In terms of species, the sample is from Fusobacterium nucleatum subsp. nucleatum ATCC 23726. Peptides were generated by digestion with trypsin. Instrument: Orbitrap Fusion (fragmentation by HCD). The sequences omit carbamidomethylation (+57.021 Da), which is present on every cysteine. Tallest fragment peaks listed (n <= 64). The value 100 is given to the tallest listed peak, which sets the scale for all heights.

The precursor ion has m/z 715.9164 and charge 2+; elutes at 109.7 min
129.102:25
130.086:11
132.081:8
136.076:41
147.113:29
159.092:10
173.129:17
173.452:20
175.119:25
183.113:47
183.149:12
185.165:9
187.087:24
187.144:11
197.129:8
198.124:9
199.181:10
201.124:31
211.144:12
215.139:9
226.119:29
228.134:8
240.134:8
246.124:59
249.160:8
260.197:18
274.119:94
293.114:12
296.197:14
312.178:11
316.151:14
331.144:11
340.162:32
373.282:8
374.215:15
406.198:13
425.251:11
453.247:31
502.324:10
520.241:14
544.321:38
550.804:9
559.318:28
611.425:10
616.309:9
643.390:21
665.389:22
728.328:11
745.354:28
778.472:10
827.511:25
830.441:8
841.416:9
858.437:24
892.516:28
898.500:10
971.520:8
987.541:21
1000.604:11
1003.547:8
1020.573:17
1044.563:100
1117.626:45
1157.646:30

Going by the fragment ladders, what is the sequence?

The precursor, m/z 715.9164 with charge state 2+, has neutral mass 1429.818 Da.

y ladder from the C-terminus, baseline water + proton = 19.018:
y1 147.113: +128.095 = K
y2 260.197: +113.084 = L/I
y3 373.282: +113.085 = L/I
y4 502.324: +129.042 = E
y5 665.389: +163.065 = Y
y6 778.472: +113.083 = L/I
y7 892.516: +114.044 = N
y8 1020.573: +128.057 = Q
y9 1117.626: +97.053 = P
Interval from the last y ion to the full peptide (MH+): 313.20 = a gap of unknown composition

That gives {313.20}PQNLYELLK; these steps do not settle the rest. L stands for leucine or isoleucine, which have the same mass.

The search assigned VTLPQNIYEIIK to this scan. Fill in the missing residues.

313.20 = VTL (calculated 313.200)
Its calculated mass is 1429.818 Da, and the precursor gives 1429.818.

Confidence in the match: near certain
Peak assignments:
| m/z | ion |
|---|---|
| 147.113 | y1 |
| 260.197 | y2 |
| 373.282 | y3 |
| 502.324 | y4 |
| 665.389 | y5 |
| 778.472 | y6 |
| 892.516 | y7 |
| 1020.573 | y8 |
| 1117.626 | y9 |
| 559.318 | y9++ |
| 201.124 | b2 |
| 129.102 | y1-H2O |
| 130.086 | y1-NH3 |
| 1003.547 | y8-NH3 |
| 550.804 | y9-NH3++ |
| 183.113 | b2-H2O |
| 296.197 | b3-H2O |
| 173.129 | a2 |
| 340.162 | PQN internal |
| 406.198 | IYE internal |
| 453.247 | LPQN internal |
| 520.241 | NIYE internal |
| 616.309 | PQNIY internal |
| 745.354 | PQNIYE internal |
| 136.076 | imm. Y |
Probably co-isolated: SWIGCIAVGIAQR, charge 2, m/z 715.88; its peaks: y1 175.119, b2 274.119, y3 374.215, y5 544.321, y6 643.390, y8 827.511, y9 987.541, y10 1044.563, y11 1157.646